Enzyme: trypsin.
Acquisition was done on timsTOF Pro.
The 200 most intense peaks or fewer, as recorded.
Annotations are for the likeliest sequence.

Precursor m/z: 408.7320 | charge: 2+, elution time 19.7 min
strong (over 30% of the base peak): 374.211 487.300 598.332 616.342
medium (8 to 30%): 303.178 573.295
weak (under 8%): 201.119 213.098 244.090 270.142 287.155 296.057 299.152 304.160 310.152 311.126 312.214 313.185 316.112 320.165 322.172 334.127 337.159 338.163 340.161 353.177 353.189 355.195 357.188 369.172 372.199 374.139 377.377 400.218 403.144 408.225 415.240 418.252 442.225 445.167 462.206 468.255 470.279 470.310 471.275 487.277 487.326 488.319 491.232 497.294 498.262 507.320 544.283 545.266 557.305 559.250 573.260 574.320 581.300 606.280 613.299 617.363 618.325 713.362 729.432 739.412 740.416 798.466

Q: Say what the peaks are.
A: 303.178 -> y3; 374.211 -> y4; 487.300 -> y5; 616.342 -> y6; 729.432 -> y7; 357.188 -> y4-NH3; 470.279 -> y5-NH3; 598.332 -> y6-H2O; 400.218 -> p-NH3++; 313.185 -> internal LAGA

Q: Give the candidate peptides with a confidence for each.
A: SLELAGAR (prob. 99%)

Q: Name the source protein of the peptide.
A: Biopolymer transport protein ExbB (exbB, Q57BL1), residues 111 to 118.

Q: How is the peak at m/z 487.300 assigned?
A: The peak at m/z 487.300 is y5: the last 5 residues (LAGAR), charge 1+.

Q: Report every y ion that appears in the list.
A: y3, y4, y5, y6 and y7.

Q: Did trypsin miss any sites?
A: The peptide contains none.